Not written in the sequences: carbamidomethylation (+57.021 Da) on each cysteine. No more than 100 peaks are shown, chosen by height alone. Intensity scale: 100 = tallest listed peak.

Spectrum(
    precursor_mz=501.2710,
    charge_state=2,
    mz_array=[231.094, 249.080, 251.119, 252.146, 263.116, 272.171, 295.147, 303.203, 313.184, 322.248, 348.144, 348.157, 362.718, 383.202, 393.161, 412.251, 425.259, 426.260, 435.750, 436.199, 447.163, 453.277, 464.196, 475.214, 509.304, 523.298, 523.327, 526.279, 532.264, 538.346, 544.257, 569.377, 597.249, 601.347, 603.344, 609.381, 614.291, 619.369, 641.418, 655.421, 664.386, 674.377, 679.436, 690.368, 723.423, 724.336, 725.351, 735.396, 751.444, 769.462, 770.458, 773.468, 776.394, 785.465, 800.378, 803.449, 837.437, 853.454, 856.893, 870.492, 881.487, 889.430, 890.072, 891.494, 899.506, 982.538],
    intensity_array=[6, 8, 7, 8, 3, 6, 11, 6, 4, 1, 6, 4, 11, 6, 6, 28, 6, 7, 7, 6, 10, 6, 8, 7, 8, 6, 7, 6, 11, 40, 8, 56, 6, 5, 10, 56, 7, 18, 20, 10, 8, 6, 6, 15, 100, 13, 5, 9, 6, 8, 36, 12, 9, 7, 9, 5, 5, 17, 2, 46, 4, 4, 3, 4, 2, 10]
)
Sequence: MFNALIHR (prob. 99%)
Mods: none
Elemental formula: C45H72N14O10S
Calculated mass: 1000.5277 Da
Precursor error: -0.2 ppm
Explained intensity: 42%
Cleavages seen: 6 of 7
Source protein: Microtubule-actin cross-linking factor 1, isoforms 1/2/3/4/5 (MACF1, Q9UPN3)
Residues: 228-235
Neutral mass: 1000.527 Da
Fragment annotation: 723.423 (y6), 609.381 (y5), 870.492 (y7), 538.346 (y4), 853.454 (y7-NH3), 690.368 (b6), 295.147 (y2-NH3), 447.163 (b4-NH3), 464.196 (b4), 251.119 (a2), 435.750 (y7²⁺), 425.259 (y3), 393.161 (b3), 436.199 (a4)

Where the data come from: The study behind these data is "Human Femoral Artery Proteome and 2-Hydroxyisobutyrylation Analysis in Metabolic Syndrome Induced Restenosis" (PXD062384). Source organism: Homo sapiens. Protease for the digest: trypsin. The mass spectrometer used for acquisition was timsTOF Pro. Where isotope peaks gave a fragment's charge, it was converted to its singly charged m/z.